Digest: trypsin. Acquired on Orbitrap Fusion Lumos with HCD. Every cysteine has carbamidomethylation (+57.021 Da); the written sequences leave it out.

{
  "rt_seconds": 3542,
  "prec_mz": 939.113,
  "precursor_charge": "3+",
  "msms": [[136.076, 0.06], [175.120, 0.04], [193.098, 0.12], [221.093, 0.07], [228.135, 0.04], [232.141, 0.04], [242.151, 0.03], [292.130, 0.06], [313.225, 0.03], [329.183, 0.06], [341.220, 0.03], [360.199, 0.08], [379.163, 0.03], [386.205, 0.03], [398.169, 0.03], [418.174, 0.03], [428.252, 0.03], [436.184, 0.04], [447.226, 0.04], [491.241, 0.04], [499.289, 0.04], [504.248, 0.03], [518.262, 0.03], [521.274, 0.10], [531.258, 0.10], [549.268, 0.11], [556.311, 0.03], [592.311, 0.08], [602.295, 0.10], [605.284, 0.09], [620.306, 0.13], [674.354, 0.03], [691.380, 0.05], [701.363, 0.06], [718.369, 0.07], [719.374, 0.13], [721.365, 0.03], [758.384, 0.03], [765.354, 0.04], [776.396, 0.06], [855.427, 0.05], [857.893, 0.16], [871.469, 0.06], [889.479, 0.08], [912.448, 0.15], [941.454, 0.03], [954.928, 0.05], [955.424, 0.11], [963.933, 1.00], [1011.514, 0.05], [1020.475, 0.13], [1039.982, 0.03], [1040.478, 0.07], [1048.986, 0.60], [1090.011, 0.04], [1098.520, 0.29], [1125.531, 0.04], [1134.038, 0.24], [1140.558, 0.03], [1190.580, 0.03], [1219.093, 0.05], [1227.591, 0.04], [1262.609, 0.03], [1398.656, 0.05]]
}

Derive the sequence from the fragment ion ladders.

Charge 3+ and m/z 939.113 put the neutral mass of the precursor at 2814.317 Da.

Starting from water plus a proton (19.018), the y series reads from the C-terminus:
y1 175.120: +156.102 = R
y2 232.141: +57.021 = G
y? 360.199: +128.058 = possibly Q, or A + G
y? 491.241: +131.042 = M
y? 605.284: +114.043 = N
y? 718.369: +113.085 = L/I
y? 855.427: +137.058 = H
y? 912.448: +57.021 = G
y? 1011.514: +99.066 = V
y? 1140.558: +129.044 = E
y? 1227.591: +87.033 = S
y? 1398.656: +171.065 = possibly G + N
Intact peptide (MH+) less the final y ion: 1416.67 = a gap that this step does not resolve

With a proton (1.007) as the starting point, the b ladder from the N-terminus reads:
b2 221.093: +220.086 = possibly G + Y
b3 292.130: +71.037 = A
b4 379.163: +87.033 = S
b5 436.184: +57.021 = G
b6 549.268: +113.084 = L/I
b7 620.306: +71.038 = A
b8 719.374: +99.068 = V
b9 776.396: +57.022 = G
b10 889.479: +113.083 = L/I

Between the cleavages of b 889.479 and y 1398.656, by the precursor mass: 528.20 = a gap that this step does not resolve

Sequence with mass gaps: {220.086}ASGLAVGL{528.20}{171.065}SEVGHLNM{128.058}GR. L stands for leucine or isoleucine, which have the same mass.

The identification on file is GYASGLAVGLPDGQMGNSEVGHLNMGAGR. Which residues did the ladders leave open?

GY accounts for the 220.086 gap (calc. 220.085).
PDGQM accounts for the 528.20 gap (calc. 528.200).
GN accounts for the 171.065 gap (calc. 171.064).
GA accounts for the 128.058 gap (calc. 128.059).
Total: 2814.318 Da calculated, 2814.317 Da from the precursor.

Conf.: 0.99
Fragment assignments: 136.076: imm Y, 175.120: y1, 193.098: a2, 221.093: b2, 228.135: internal LN, 232.141: y2, 242.151: internal GLA, 292.130: b3, 329.183: internal ASGL, 341.220: internal GLAV, 360.199: y4, 379.163: b4, 398.169: internal PDGQ, 418.174: b5-H2O, 436.184: b5, 491.241: y5, 521.274: a6, 531.258: b6-H2O, 549.268: b6, 592.311: a7, 602.295: b7-H2O, 605.284: y6, 620.306: b7, 691.380: a8, 701.363: b8-H2O, 718.369: y7, 719.374: b8, 758.384: b9-H2O, 765.354: y15^2, 776.396: b9, 855.427: y8, 857.893: y17^2, 871.469: b10-H2O, 889.479: b10, 912.448: y9, 954.928: y19-H2O^2, 955.424: y19-NH3^2, 963.933: y19^2, 1011.514: y10, 1020.475: y20^2, 1039.982: y21-H2O^2, 1040.478: b22-H2O^2, 1048.986: y21^2, 1090.011: y22-NH3^2, 1098.520: y22^2, 1125.531: y23-NH3^2, 1134.038: y23^2, 1140.558: y11, 1190.580: y24^2, 1219.093: y25^2, 1227.591: y12, 1262.609: y26^2, 1398.656: y14